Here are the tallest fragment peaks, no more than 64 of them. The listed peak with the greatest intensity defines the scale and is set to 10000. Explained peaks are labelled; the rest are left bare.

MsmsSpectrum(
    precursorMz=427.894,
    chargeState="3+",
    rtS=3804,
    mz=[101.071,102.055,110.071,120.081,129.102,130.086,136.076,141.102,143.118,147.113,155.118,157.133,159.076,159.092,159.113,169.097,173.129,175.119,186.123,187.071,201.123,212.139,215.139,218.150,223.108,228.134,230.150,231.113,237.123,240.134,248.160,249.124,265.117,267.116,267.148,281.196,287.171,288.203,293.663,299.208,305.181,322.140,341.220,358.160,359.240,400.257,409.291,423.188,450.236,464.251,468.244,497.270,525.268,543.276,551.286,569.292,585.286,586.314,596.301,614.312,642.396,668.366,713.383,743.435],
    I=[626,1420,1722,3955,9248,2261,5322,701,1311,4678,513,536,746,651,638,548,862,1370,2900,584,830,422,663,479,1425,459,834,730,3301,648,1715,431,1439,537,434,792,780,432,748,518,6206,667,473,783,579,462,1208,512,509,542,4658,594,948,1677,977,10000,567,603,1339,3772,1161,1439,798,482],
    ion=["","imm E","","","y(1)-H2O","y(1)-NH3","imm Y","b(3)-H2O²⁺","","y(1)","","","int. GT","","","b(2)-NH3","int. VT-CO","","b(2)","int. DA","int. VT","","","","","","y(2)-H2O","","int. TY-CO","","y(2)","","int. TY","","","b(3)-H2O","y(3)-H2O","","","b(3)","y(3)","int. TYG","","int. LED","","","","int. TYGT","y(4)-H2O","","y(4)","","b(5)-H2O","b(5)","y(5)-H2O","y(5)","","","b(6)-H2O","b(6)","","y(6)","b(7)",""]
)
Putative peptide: GKLEDAVTYGTK (confidence 99%)
Theoretical neutral mass: 1280.6612 Da | Explained intensity: 74% | Backbone bonds with an ion: 9 of 11 | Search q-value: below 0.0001 | Measured neutral mass: 1280.660 Da | Residues the ladder does not order: G1-K2, E4-D5

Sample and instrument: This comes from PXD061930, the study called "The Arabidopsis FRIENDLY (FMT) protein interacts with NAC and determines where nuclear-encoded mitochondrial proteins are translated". The origin of the sample is Arabidopsis thaliana. Sample details: material: seedlings; time: 8 days growth, 6 h biotin labelling; medium: liquid medium; extract: streptavidin-purified biotinylated proteins, on-bead trypsin digest. Protease for the digest: trypsin. Instrument used: Q Exactive Plus.